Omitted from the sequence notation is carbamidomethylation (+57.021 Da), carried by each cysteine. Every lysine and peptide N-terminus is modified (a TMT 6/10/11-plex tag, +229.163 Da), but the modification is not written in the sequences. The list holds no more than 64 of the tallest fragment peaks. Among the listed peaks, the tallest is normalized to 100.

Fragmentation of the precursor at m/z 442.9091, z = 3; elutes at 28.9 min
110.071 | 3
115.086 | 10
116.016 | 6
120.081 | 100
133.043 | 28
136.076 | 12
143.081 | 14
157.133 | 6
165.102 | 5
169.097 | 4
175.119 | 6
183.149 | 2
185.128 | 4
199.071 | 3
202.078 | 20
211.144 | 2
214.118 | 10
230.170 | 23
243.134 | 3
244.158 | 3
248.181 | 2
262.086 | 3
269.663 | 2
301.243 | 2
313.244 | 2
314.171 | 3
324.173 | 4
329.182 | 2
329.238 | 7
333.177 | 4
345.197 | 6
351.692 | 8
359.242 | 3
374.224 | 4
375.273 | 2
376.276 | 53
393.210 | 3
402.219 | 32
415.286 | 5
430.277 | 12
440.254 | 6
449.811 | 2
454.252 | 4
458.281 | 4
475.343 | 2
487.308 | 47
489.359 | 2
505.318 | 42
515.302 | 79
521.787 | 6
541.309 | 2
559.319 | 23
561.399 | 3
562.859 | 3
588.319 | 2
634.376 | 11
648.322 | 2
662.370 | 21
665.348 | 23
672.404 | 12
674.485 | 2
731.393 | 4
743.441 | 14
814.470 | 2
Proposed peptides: {"DGLFCEK": "near certain, 98%"}
PTMs: only the fixed ones | Elemental formula: C53[13C]8H97N11[15N]2O17S | Monoisotopic mass: 1325.7055 Da | Residues whose order the peaks leave open: none
Fragment assignments: {"376.276": "y1", "505.318": "y2", "665.348": "y3", "333.177": "y3²⁺", "345.197": "b1", "402.219": "b2", "515.302": "b3", "662.370": "b4", "244.158": "y2-H2O²⁺", "648.322": "y3-NH3", "324.173": "y3-H2O²⁺", "454.252": "y5-H2O²⁺", "374.224": "a2", "487.308": "a3", "634.376": "a4", "120.081": "imm(F)", "133.043": "imm(C(cam))", "230.170": "cleaved tag"}

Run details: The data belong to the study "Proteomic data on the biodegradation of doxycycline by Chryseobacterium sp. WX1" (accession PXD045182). Organism: Chryseobacterium sp. P567. A doxycycline-degrading bacterium, Chryseobacterium sp. WX1, was studied to understand the molecular basis of doxycycline degradation. Cells were grown in triplicate in degradation medium with or without doxycycline (50 mg/L) for 24 h, and proteomes were compared by TMT-labelled quantitative proteomics, with the pooled TMT sample fractionated into 14 runs. Sample details: strain: WX1; material: cells; time: 24 h; medium: doxycycline degradation medium. The proteins were cleaved with trypsin. Fragmentation: HCD; instrument: Orbitrap Exploris 480.